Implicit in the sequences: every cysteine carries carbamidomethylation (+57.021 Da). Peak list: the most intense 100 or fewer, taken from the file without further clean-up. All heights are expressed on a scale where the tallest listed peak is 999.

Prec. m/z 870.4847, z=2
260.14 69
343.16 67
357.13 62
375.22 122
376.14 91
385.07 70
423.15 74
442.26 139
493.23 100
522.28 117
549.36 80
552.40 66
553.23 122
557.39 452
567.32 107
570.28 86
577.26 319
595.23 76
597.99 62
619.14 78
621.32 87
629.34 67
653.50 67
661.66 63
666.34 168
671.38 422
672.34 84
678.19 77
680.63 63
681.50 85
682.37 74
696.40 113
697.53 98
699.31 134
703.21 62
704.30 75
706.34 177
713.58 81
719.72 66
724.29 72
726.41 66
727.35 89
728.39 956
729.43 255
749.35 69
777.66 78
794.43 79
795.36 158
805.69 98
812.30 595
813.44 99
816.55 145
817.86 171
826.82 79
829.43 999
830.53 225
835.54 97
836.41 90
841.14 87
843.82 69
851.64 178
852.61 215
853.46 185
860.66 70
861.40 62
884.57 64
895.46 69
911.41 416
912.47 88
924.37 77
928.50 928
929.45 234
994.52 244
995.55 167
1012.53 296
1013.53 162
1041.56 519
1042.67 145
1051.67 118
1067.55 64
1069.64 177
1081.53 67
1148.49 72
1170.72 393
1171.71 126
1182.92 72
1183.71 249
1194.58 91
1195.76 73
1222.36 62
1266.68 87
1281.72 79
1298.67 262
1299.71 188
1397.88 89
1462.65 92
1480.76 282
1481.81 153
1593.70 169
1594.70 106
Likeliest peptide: VDQVQEIVTGNPTVIK - 0.99
Modifications: none
Molecular formula: C76H130N20O26
Calculated monoisotopic mass: 1738.9465 Da
Error: +4.8 ppm
Share of listed intensity explained: 66%
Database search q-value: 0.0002
Protein's organism: Canis lupus
Peak assignments:
- 260.14: y2
- 343.16: b3
- 442.26: b4 or y4-H2O
- 553.23: b5-NH3
- 557.39: y5
- 570.28: b5
- 653.50: y6-H2O
- 671.38: y6
- 672.34: y6 isotope
- 699.31: b6
- 728.39: y7
- 729.43: y7 isotope
- 794.43: b7-H2O
- 795.36: b7-NH3
- 812.30: b7
- 813.44: b7 isotope
- 829.43: y8
- 830.53: y8 isotope
- 861.40: parent-H2O²⁺
- 911.41: b8
- 912.47: b8 isotope
- 928.50: y9
- 929.45: y9 isotope
- 994.52: b9-H2O
- 995.55: b9-H2O isotope
- 1012.53: b9
- 1013.53: b9 isotope
- 1041.56: y10
- 1042.67: y10 isotope
- 1069.64: b10
- 1170.72: y11
- 1171.71: y11 isotope
- 1183.71: b11
- 1281.72: y12-NH3
- 1298.67: y12
- 1299.71: y12 isotope
- 1397.88: y13
- 1462.65: b14-H2O
- 1480.76: b14
- 1481.81: b14 isotope
- 1593.70: b15
- 1594.70: b15 isotope

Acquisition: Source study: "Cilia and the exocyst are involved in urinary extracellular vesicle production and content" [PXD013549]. The origin of the sample is Canis lupus familiaris. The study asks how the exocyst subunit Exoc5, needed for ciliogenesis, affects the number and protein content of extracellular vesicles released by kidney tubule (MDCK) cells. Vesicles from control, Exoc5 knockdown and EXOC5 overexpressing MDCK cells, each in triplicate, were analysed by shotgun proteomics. Sample details: strain: MDCK; material: extracellular vesicles from conditioned medium; medium: MEM with 5% exosome-depleted FBS; extract: ultracentrifugation pellet, tryptic digest. Proteolysis was carried out with trypsin. Mass spectrometer used: LTQ Orbitrap Elite. Low-resolution MS/MS; allow 0.5 m/z on fragment masses.